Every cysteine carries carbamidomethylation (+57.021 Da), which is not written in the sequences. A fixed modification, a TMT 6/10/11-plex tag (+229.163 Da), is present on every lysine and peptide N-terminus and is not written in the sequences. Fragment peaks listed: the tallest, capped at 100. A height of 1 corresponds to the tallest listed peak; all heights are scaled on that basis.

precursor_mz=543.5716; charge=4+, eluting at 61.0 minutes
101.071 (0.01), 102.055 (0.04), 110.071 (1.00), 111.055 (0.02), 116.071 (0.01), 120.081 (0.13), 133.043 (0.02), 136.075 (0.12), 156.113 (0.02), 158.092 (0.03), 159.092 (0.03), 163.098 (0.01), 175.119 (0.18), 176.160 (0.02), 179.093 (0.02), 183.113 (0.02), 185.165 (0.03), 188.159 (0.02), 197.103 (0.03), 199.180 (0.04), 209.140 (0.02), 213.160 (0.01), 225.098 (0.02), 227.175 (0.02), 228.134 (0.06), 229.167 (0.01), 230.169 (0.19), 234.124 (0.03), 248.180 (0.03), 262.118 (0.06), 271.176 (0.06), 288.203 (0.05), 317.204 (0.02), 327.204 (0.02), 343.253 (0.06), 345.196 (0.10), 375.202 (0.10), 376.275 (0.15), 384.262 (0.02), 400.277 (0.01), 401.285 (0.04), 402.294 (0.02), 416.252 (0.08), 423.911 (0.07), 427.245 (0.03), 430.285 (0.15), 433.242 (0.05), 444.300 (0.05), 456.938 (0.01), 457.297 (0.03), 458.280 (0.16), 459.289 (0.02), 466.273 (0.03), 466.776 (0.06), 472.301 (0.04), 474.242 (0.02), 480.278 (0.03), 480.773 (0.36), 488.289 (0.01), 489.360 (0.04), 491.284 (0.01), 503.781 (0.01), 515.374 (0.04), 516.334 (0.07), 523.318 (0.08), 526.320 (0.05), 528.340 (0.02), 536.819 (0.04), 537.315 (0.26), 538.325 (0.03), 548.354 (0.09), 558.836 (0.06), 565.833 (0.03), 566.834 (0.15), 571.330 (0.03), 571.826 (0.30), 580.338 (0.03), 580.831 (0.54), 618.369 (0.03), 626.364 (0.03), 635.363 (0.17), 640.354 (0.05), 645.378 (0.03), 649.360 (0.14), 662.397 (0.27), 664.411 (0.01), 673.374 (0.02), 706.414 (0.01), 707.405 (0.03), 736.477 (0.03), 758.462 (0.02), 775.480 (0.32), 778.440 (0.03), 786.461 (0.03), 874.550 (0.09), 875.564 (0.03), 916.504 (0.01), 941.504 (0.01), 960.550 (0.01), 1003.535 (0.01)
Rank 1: DEKEISHVLNFLIR
ID confidence: 0.99
Modifications: only the fixed ones; Formula: C93[13C]8H165N23[15N]2O27; Explained intensity: 66%; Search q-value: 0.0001; Protein's organism: Homo sapiens; Precursor neutral mass: 2170.257 Da; Order not fixed by the main ion series: none
Fragment annotation: 102.06 E immonium, 110.07 H immonium, 120.08 F immonium, 158.09 y1-NH3, 175.12 y1, 185.17 VL-CO internal, 197.10 SH-CO internal, 199.18 LI-CO internal, 213.16 VL internal, 225.10 SH internal, 227.18 LI internal, 228.13 LN internal, 230.17 whole tag, 234.12 NF-CO internal, 262.12 NF internal, 271.18 y2-NH3, 288.20 y2, 317.20 a1, 327.20 VLN internal, 345.20 b1, 375.20 LNF internal, 384.26 y3-NH3, 401.29 y3, 416.25 b3²⁺, 433.24 b7³⁺, 474.24 b2, 480.77 b4²⁺, 488.29 LNFL internal, 537.32 b5²⁺, 548.35 y4, 571.83 b6-H2O²⁺, 580.83 b6²⁺, 640.35 b7-H2O²⁺, 649.36 b7²⁺, 662.40 y5, 758.46 y6-NH3, 775.48 y6, 874.55 y7

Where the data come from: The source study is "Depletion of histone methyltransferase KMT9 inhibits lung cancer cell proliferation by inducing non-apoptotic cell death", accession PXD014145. The sample is from Homo sapiens. Sample conditions: strain: A549; material: cells; time: 3 days after transfection; medium: DMEM with 10% fetal calf serum; mixed conditions: siControl and siKMT9alpha knock-down, 4 replicates each. Protein digestion was performed with trypsin. Fragment spectra were generated by HCD and measured on Q Exactive.